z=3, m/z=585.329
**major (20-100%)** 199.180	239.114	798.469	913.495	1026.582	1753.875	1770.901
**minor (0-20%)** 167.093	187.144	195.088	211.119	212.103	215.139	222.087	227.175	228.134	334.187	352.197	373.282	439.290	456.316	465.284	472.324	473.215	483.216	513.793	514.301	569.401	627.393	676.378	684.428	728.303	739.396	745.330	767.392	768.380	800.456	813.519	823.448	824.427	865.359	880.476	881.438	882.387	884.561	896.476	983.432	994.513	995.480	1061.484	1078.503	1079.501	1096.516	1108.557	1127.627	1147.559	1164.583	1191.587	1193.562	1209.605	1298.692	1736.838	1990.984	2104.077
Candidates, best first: no peptide assigned
Measured neutral mass: 1752.965 Da

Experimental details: Sample source (organism): Pseudomonas aeruginosa BWHPSA046. The sample: strain: PAO1; material: total cell lysate; extract: streptavidin enrichment of desthiobiotin-clicked proteins. Protease used: trypsin. For these measurements the instrument was Q Exactive Plus. Note that fragments of known charge are reported as if singly charged.